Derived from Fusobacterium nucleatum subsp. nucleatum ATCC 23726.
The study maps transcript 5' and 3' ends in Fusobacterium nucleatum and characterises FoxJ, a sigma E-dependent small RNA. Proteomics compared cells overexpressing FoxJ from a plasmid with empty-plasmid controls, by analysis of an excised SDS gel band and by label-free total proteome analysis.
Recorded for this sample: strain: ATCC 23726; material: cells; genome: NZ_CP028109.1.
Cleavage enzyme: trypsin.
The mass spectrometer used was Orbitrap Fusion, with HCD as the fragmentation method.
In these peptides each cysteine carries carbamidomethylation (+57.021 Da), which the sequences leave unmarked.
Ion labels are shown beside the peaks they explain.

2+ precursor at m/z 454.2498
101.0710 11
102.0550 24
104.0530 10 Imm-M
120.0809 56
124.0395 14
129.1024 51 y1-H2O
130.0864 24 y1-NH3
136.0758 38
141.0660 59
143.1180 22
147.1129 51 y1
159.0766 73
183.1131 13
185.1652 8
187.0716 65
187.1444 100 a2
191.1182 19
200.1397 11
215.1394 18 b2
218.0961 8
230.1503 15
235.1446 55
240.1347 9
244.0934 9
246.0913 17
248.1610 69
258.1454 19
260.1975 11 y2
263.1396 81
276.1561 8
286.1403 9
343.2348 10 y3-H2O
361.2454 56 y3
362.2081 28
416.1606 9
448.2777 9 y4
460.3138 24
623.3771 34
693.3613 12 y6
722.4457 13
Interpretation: TLNMSTLK
Confidence: 98%
Alternative assignments: none
Formula: C38H70N10O13S | Calculated mass: 906.4845 Da | Share of listed intensity explained: 30% | Cleavages seen: 5 of 7 | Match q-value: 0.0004 | From protein: AAA-ATPase-like domain-containing protein (HMPREF0397_1923, D5RFD8) | Organism: Fusobacterium nucleatum | Neutral mass: 906.485 Da | Residues whose order the peaks leave open: T1-L2, N3-M4
Likely co-fragmented peptide: GEVYVLTK [z=2] - b2 187.0716, y2 248.1610, b3 286.1403, y4 460.3138, y5 623.3771, y6 722.4457